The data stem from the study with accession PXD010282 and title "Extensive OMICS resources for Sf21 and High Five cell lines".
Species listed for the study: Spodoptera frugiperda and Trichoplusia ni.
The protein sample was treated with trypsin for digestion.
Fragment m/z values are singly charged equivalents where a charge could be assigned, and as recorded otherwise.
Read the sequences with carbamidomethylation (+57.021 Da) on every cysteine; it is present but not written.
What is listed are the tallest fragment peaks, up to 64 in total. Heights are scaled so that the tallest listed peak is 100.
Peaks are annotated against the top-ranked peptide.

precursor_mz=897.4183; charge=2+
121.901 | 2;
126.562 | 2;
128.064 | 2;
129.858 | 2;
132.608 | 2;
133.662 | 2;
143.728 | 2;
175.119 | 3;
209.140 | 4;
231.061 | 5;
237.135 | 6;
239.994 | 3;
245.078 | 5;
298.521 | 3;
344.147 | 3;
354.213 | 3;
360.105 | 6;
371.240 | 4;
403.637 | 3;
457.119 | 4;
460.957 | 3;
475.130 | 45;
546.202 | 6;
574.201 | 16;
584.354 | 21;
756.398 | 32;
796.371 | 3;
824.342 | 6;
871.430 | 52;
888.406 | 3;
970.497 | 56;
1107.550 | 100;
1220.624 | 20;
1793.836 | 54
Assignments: 175.119 (y1) | 371.240 (y3) | 584.354 (y5) | 756.398 (y7) | 871.430 (y8) | 970.497 (y9) | 1107.550 (y10) | 1220.624 (y11) | 231.061 (b2) | 360.105 (b3) | 475.130 (b4) | 574.201 (b5) | 824.342 (b7) | 354.213 (y3-NH3) | 457.119 (b4-H2O) | 546.202 (a5) | 888.406 (precursor-H2O^2) | 1793.836 (precursor) | 209.140 (int HV-CO) | 237.135 (int HV) | 245.078 (int DE) | 344.147 (int EDV)
Best hit: DDEDVIHVDGDVNPVR (confidence 99%)
Mods: none
Calculated mass: 1792.8228 Da
Intensity explained: 94%
Backbone bonds with an ion: 11 of 15
Specificity: one end was not made by the enzyme
Order not shown by the fragments: G10-D11, V12-N13, P14-V15